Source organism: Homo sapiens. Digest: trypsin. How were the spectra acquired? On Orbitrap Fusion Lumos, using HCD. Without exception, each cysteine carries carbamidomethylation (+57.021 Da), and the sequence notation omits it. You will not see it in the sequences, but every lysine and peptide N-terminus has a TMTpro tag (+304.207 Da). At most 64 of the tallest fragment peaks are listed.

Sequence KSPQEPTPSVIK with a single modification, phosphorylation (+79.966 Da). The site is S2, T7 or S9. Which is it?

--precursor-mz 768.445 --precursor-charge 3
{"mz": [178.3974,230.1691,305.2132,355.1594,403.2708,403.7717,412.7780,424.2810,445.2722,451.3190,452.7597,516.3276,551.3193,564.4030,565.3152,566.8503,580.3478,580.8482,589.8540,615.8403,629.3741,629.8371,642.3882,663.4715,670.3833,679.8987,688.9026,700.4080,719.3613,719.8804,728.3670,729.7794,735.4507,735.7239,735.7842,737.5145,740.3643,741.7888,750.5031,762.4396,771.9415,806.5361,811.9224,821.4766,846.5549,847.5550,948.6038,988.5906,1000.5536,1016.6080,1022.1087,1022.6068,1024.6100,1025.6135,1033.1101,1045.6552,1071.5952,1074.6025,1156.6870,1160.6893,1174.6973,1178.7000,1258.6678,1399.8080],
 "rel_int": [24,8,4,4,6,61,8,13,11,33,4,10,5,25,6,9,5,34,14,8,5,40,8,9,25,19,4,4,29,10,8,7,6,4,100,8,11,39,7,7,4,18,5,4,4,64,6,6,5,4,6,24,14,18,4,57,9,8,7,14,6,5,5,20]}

The peptide is KS[Phospho]PQEPTPSVIK, with the modification on S2. Putting the modification on S2 matches b5++ at 629.8371, y7+ at 1045.6552 and y10+ at 1399.8080; putting it on T7 does not. Agreement with b5++ at 629.8371, y5+ at 847.5550 and y7+ at 1045.6552 is found for S2 but not for S9.

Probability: 99%
Ions assigned: 305.2132 [intact tag]; 355.1594 [internal-PQE]; 403.7717 [b2-H3PO4++]; 424.2810 [y5++]; 451.3190 [y1+]; 452.7597 [b2++]; 516.3276 [b4-H3PO4++]; 564.4030 [y2+]; 565.3152 [b4++]; 580.8482 [b5-H3PO4++]; 629.3741 [b6-H3PO4++]; 629.8371 [b5++]; 663.4715 [y3+]; 679.8987 [b7-H3PO4++]; 700.4080 [y10++]; 719.8804 [b7-H2O++]; 735.7842 [precursor-H3PO4+++]; 737.5145 [b1+]; 750.5031 [y4+]; 762.4396 [precursor-H2O+++]; 771.9415 [b9-H3PO4++]; 806.5361 [b2-H3PO4+]; 811.9224 [b9-H2O++]; 821.4766 [b10-H3PO4++]; 847.5550 [y5+]; 948.6038 [y6+]; 1045.6552 [y7+]; 1156.6870 [y8-H2O+]; 1160.6893 [b5-H3PO4+]; 1174.6973 [y8+]; 1258.6678 [b5+]; 1399.8080 [y10+]